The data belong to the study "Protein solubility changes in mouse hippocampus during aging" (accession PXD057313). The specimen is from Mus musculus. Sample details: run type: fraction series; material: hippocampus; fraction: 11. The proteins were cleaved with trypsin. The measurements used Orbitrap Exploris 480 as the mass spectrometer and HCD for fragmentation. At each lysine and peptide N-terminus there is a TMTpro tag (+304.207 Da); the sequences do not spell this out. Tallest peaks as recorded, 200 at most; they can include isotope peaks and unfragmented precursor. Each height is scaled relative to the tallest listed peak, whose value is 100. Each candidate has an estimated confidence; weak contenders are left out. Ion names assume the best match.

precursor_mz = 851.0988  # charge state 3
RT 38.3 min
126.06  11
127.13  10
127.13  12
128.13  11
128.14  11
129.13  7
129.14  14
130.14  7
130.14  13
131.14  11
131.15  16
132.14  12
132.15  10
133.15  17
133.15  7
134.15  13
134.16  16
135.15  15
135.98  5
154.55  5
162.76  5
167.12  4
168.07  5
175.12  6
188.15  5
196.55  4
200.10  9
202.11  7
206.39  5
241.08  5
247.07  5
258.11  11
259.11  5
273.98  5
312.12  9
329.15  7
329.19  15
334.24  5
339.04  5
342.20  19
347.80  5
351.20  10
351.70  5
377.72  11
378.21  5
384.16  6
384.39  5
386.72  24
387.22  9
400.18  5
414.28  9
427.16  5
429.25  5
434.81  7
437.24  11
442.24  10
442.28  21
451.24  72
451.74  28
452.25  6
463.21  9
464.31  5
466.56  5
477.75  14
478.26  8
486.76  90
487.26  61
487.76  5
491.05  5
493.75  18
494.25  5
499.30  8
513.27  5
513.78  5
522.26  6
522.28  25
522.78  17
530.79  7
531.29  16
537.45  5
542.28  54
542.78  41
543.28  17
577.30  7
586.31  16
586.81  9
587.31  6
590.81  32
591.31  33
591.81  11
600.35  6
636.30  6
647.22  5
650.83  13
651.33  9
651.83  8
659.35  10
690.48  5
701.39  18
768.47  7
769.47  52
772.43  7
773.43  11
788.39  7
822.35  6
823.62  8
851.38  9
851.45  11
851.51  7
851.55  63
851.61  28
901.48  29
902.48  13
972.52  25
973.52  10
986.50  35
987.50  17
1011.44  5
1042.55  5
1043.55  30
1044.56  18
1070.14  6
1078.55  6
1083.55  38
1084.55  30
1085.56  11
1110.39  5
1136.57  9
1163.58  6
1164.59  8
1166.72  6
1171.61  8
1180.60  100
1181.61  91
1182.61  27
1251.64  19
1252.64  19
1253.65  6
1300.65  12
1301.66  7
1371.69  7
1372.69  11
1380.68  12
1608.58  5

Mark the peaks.
y1: 175.12
y3: 329.19
y5: 531.29
y6: 659.35
y7: 788.39
y9: 986.50
y9++: 493.75
y10: 1083.55
y10++: 542.28
y11: 1180.60
y11++: 590.81
y12: 1251.64
y13: 1380.68
b1: 442.28
b2: 499.30
b3: 600.35
b4: 701.39
b4++: 351.20
b5: 772.43
b5++: 386.72
b6: 901.48
b6++: 451.24
b7: 972.52
b7++: 486.76
b8: 1043.55
b8++: 522.28
b9: 1171.61
b9++: 586.31
b10: 1300.65
b10++: 650.83
b11: 1371.69
y11-NH3: 1163.58
b4-H2O++: 342.20
b5-H2O++: 377.72
b6-H2O++: 442.24
b7-H2O++: 477.75
b9-H2O++: 577.30
a1: 414.28
int(AQ): 200.10
int(QE): 258.11
int(AQE): 329.15
int(EAAQ): 400.18
int(PPPTE): 522.26
reporter: 127.13
reporter: 127.13
reporter: 128.13
reporter: 128.14
reporter: 129.13
reporter: 129.14
reporter: 130.14
reporter: 130.14
reporter: 131.14
reporter: 131.15
reporter: 132.14
reporter: 132.15
reporter: 133.15
reporter: 133.15
reporter: 134.15
reporter: 134.16
reporter: 135.15
b4++ 13C: 351.70
b5++ 13C: 387.22
b6++ 13C: 451.74
b6++ 13C2: 452.25
b7-H2O++ 13C: 478.26
b7++ 13C: 487.26
b7++ 13C2: 487.76
y9++ 13C: 494.25
b8++ 13C: 522.78
y10++ 13C: 542.78
y10++ 13C2: 543.28
b9++ 13C: 586.81
b9++ 13C2: 587.31
y11++ 13C: 591.31
y11++ 13C2: 591.81
b10++ 13C: 651.33
b10++ 13C2: 651.83
b6 13C: 902.48
b7 13C: 973.52
y9 13C: 987.50
b8 13C: 1044.56
y10 13C: 1084.55
y10 13C2: 1085.56
y11-NH3 13C: 1164.59
y11 13C: 1181.61
y11 13C2: 1182.61
y12 13C: 1252.64
y12 13C2: 1253.65
b10 13C: 1301.66
b11 13C: 1372.69

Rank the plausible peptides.
HGTTAEAAQEAPPPTEQTTPGR (confidence 99%)

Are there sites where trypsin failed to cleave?
Zero missed sites.

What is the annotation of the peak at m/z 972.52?
m/z 972.52 corresponds to b7, i.e. the first 7 residues (HGTTAEA), charge 1+.

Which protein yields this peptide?
AP-4 complex accessory subunit RUSC1 (Rusc1, Q8BG26), residues 751 to 772.

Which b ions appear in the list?
b1, b2, b3, b4, b5, b6, b7, b8, b9, b10 and b11.